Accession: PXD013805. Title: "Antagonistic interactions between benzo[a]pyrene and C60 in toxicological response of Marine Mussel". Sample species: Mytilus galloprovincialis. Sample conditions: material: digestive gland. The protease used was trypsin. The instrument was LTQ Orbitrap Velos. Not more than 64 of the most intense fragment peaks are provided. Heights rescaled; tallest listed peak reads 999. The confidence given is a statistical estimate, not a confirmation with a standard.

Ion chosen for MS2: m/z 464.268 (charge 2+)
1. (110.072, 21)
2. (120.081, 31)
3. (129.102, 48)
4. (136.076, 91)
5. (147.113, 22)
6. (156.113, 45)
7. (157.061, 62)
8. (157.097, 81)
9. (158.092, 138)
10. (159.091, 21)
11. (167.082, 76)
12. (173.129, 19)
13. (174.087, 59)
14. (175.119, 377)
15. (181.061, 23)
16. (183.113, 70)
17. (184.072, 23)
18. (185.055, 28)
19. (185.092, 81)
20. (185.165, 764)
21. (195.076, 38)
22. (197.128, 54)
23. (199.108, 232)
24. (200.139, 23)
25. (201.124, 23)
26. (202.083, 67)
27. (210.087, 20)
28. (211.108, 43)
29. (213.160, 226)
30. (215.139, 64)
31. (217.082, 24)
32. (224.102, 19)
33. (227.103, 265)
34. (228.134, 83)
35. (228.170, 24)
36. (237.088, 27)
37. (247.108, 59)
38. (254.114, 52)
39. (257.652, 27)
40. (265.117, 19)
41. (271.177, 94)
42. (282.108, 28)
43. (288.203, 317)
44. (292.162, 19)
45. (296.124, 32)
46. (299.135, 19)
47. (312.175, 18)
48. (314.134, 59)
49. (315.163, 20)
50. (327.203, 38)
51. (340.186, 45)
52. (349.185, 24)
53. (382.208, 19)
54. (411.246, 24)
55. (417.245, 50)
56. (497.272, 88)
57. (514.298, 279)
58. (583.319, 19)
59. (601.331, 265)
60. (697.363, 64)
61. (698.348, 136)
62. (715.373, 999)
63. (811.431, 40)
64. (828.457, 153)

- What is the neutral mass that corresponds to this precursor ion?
  926.521 Da, from (m/z − 1.00728) × 2.

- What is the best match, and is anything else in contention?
  VLNSPELR (confidence 99%)

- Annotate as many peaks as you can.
  157.097: internal SP-CO
158.092: y(1)-NH3
167.082: internal SP-H2O
174.087: internal NS-CO
175.119: y(1)
184.072: internal NS-H2O
185.092: internal SP
185.165: a(2)
199.108: internal PE-CO
200.139: internal LN-CO
202.083: internal NS
213.160: b(2)
227.103: internal PE
228.134: internal LN
257.652: y(4)++
271.177: y(2)-NH3
288.203: y(2)
292.162: y(5)-H2O++
296.124: internal SPE-H2O
299.135: internal NSP
314.134: internal SPE
327.203: b(3)
340.186: internal PEL
349.185: y(6)-H2O++
417.245: y(3)
497.272: y(4)-NH3
514.298: y(4)
583.319: y(5)-H2O
601.331: y(5)
697.363: y(6)-H2O
698.348: y(6)-NH3
715.373: y(6)
811.431: y(7)-NH3
828.457: y(7)